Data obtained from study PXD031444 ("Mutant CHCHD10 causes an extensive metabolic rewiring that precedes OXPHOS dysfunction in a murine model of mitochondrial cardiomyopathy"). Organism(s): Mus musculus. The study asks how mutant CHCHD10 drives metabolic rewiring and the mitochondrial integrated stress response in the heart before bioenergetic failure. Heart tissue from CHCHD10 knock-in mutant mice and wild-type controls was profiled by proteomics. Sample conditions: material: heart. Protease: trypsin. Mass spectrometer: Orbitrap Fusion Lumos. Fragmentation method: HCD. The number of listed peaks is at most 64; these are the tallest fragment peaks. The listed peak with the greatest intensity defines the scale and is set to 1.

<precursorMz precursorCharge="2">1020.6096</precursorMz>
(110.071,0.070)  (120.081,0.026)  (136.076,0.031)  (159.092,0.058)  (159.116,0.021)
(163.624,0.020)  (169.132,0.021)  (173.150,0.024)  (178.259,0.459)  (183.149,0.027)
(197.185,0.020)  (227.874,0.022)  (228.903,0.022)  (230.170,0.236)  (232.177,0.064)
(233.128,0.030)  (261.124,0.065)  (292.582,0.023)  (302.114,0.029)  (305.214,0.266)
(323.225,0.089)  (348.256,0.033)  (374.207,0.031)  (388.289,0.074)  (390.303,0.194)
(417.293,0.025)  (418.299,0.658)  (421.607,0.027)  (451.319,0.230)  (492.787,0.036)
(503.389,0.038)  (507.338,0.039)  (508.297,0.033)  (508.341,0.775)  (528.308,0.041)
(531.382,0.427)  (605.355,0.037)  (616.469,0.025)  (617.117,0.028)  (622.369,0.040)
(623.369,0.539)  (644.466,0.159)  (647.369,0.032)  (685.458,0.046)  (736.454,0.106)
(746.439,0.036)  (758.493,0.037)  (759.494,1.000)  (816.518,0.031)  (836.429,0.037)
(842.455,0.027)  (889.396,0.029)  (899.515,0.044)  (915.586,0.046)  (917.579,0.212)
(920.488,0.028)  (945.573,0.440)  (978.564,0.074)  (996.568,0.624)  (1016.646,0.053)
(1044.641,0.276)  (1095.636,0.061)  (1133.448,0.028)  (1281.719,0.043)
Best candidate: [+304.2071]-LILDWVPYIN[+0.9840]GK[+304.2071], probability 99%
Molecular formula: C86[13C]14H156N16[15N]4O24
Monoisotopic mass: 2039.1952 Da
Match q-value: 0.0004
From protein: Cytochrome b-c1 complex subunit 10 (Uqcr11, Q9CPX8)
Position in protein: 40-51
Precursor neutral mass: 2039.205 Da
Residues the ladder does not order: none
Peaks accounted for:
136.076	Imm-Y
159.092	Imm-W
233.128	int(PY-CO)
261.124	int(PY)
302.114	int(DW)
305.214	intact tag
374.207	int(PYI)
390.303	a(1)
418.299	b(1)
451.319	y(1)
503.389	a(2)
508.341	y(2)
531.382	b(2)
605.355	y(3)-H2O
616.469	a(3)
623.369	y(3)
644.466	b(3)
736.454	y(4)
759.494	b(4)
899.515	y(5)
917.579	a(5)
945.573	b(5)
996.568	y(6)
1016.646	a(6)
1044.641	b(6)
1095.636	y(7)
1281.719	y(8)